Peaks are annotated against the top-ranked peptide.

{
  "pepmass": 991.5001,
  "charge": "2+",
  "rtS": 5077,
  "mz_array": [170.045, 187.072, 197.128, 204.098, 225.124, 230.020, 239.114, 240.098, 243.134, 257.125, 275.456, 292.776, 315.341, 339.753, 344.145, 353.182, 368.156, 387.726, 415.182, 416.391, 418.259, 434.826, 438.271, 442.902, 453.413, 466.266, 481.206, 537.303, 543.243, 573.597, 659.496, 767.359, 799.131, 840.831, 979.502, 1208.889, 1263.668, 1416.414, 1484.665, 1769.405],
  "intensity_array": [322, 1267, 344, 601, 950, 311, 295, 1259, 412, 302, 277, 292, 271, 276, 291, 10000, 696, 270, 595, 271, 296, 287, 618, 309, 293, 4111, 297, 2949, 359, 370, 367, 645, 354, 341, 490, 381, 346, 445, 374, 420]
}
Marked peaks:
204.10,y2
225.12,b2
353.18,b3
466.27,b4
537.30,b5
767.36,b7
979.50,b9
187.07,y2-NH3
197.13,a2
438.27,a4
243.13,internal LE
257.13,internal QQ
344.15,internal DDL
415.18,internal LADD
Candidate sequences: {"(pyro)-QLQLADDLVMALEQQVNA": "90%"}
Elemental formula: C85H140N22O30S | Calculated mass: 1980.9826 Da | Mass error: +1.5 ppm | Bond coverage: 7 of 17 | Precursor neutral mass: 1980.986 Da

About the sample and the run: The sample analysed here came from Vibrio anguillarum. The study examines how the fish pathogen Vibrio anguillarum adapts its proteome to conditions mimicking vibriosis: growth phase, oxidative stress, iron limitation and exposure to salmon serum (complement). Cell pellets and secretomes were profiled by label-free proteomics. Protease for the digest: trypsin. The spectra come from Q Exactive, and fragmentation was by HCD.